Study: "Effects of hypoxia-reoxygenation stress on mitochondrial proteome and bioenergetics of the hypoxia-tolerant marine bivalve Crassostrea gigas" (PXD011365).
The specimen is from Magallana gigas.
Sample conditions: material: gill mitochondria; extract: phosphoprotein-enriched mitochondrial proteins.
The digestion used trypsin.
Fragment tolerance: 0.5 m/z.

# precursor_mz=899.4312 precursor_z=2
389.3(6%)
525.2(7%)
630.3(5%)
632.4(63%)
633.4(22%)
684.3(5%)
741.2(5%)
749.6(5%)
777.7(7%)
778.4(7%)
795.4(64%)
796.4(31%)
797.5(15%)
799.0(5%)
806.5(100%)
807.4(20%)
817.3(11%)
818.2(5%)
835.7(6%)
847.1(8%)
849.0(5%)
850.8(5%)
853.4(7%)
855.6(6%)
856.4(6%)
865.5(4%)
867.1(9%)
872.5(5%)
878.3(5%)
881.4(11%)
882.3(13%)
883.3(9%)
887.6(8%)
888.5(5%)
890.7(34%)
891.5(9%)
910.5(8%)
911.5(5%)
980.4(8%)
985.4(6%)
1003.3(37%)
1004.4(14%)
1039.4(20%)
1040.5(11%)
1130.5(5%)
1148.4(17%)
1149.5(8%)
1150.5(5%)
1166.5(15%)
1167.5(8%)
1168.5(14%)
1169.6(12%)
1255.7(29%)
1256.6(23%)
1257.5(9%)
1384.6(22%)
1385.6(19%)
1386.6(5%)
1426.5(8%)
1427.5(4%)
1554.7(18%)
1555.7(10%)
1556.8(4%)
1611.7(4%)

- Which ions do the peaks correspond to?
  y5 at 632.4, y6 at 795.4, y7 at 910.5, y8 at 1039.4, y9 at 1168.5, y10 at 1255.7, y11 at 1384.6, y12++ at 749.6, y14 at 1611.7, y14++ at 806.5, b7 at 630.3, b10 at 1003.3, b11 at 1166.5, b13 at 1426.5, y15-H2O++ at 847.1, b6-H2O at 525.2, b10-H2O at 985.4, b11-H2O at 1148.4, y13 or b14 at 1554.7, p-H2O++ at 890.7, y5 M+1 at 633.4, y6 M+1 at 796.4, y7 M+1 at 911.5, b10 M+1 at 1004.4, y8 M+1 at 1040.5, b11-H2O M+1 at 1149.5, b11 M+1 at 1167.5, y9 M+1 at 1169.6, y10 M+1 at 1256.6, y11 M+1 at 1385.6, b13 M+1 at 1427.5

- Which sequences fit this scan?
  SVGGLESEEDYPYKPK (confidence 99%)

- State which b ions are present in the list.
  b7, b10, b11 and b13.

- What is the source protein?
  Cathepsin L (A0A8W8J5G8), residues 221 to 236 (shared; other genes: 1).

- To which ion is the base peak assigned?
  The annotation at m/z 806.5 is y14++, which stands for the last 14 residues (GGLESEEDYPYKPK), charge 2+.

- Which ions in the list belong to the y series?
  y5, y6, y7, y8, y9, y10, y11, y12 and y14.